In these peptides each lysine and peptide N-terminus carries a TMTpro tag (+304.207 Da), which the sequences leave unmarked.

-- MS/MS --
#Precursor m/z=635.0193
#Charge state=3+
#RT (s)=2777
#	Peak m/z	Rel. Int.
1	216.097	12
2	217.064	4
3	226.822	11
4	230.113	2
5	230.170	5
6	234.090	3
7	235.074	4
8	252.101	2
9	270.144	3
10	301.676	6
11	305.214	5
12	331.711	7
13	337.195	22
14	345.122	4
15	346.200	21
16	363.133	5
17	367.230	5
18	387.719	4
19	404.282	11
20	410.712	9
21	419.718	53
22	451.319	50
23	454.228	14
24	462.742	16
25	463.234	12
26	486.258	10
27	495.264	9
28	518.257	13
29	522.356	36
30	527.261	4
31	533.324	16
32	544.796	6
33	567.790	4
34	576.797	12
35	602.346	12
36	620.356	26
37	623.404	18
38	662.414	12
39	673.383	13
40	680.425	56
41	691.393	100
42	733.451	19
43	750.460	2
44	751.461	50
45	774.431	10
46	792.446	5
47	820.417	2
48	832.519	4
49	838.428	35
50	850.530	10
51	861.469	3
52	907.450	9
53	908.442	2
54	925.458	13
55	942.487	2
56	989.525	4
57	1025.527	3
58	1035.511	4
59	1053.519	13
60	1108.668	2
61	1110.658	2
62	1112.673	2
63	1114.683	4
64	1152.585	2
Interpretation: VESAM(+15.99)SQVAGTAK
Confidence: confident
Not ruled out: none
Modified residues: oxidation on M5
Formula: C68[13C]14H141N17[15N]4O27S
Theoretical neutral mass: 1902.0378 Da
Error: -0.9 ppm
Share of listed intensity explained: 69%
Backbone bonds with an ion: 12 of 12
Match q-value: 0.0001
Protein match: Large ribosomal subunit protein uL11 (rplK, P62432)
Protein's organism: Bdellovibrio bacteriovorus
Order not fixed by the main ion series: none
Fragment annotation:
y1	451.319
y2	522.356
y3	623.404
y4	680.425
y5	751.461
y6	850.530
b1	404.282
b2	533.324
b3	620.356
b4	691.393
b5	838.428
b6	925.458
b7	1053.519
b8	1152.585
y4-H2O	662.414
y4-H2O++	331.711
y5-H2O	733.451
y5-H2O++	367.230
y6-H2O	832.519
b3-H2O	602.346
b4-H2O	673.383
b5-CH4SO	774.431
b5-H2O	820.417
b6-H2O	907.450
b7-CH4SO	989.525
b7-H2O	1035.511
a7	1025.527
int(SQ)	216.097
int(M(+15.99)S-H2O)	217.064
int(AGT)	230.113
int(M(+15.99)S)	235.074
int(M(+15.99)SQ-H2O)	345.122
int(M(+15.99)SQ)	363.133
cleaved tag	305.214

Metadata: organism=Bdellovibrio bacteriovorus HD100. Sample details: strain: HD100 and K-12 MG1655; material: cell pellet; genotype: wild type; medium: Ca/HEPES buffer. Digestion was done with trypsin. Acquisition was done on Orbitrap Fusion Lumos.